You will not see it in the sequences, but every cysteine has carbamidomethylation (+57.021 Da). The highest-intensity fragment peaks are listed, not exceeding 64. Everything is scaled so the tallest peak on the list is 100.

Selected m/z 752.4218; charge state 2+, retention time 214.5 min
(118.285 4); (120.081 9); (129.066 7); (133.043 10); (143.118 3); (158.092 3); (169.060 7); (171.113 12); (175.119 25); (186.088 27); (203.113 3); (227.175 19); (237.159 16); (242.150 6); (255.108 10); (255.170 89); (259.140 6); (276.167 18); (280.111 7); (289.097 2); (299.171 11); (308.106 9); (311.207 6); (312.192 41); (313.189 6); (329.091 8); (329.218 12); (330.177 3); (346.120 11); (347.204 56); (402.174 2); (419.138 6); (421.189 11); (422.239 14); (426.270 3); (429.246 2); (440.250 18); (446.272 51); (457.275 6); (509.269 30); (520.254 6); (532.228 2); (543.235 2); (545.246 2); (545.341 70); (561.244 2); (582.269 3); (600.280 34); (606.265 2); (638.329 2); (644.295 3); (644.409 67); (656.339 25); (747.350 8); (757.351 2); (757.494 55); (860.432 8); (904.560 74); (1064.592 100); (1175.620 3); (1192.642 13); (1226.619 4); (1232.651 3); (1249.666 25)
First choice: [Formyl]-LLGQCFLVVVATR (85%)
Elemental formula: C68H114N18O18S
Calculated mass: 1502.8279 Da
Bond coverage: 11 of 12
Observed mass: 1502.829 Da
Stretches of unproven order: L1-L2
Peak annotations:
(118.285 4) none; (120.081 9) imm. F; (129.066 7) none; (133.043 10) imm. C(cam); (143.118 3) LG-CO internal; (158.092 3) y1-NH3+; (169.060 7) none; (171.113 12) LG internal; (175.119 25) y1+; (186.088 27) GQ internal; (203.113 3) none; (227.175 19) a2+; (237.159 16) b2-H2O+; (242.150 6) none; (255.108 10) none; (255.170 89) b2+; (259.140 6) y2-NH3+; (276.167 18) y2+; (280.111 7) CF-CO internal; (289.097 2) QC internal; (299.171 11) LGQ internal; (308.106 9) CF internal; (311.207 6) none; (312.192 41) b3+; (313.189 6) none; (329.091 8) none; (329.218 12) none; (330.177 3) y3-NH3+; (346.120 11) GQC internal; (347.204 56) y3+; (402.174 2) none; (419.138 6) none; (421.189 11) CFL internal; (422.239 14) b4-H2O+; (426.270 3) none; (429.246 2) y4-NH3+; (440.250 18) b4+; (446.272 51) y4+; (457.275 6) none; (509.269 30) none; (520.254 6) none; (532.228 2) none; (543.235 2) none; (545.246 2) none; (545.341 70) y5+; (561.244 2) none; (582.269 3) b5-H2O+; (600.280 34) b5+; (606.265 2) none; (638.329 2) none; (644.295 3) none; (644.409 67) y6+; (656.339 25) none; (747.350 8) b6+; (757.351 2) none; (757.494 55) y7+; (860.432 8) b7+; (904.560 74) y8+; (1064.592 100) y9+; (1175.620 3) y10-NH3+; (1192.642 13) y10+; (1226.619 4) none; (1232.651 3) y11-NH3+; (1249.666 25) y11+

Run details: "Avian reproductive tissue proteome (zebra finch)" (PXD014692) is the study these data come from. The sample material stems from Taeniopygia guttata. Experimental condition: run type: fraction series; extract: RIPA buffer protein extract, SDS-PAGE in-gel tryptic digest. The enzyme used for digestion was trypsin. The instrument in this experiment was Q Exactive; ions were fragmented by HCD.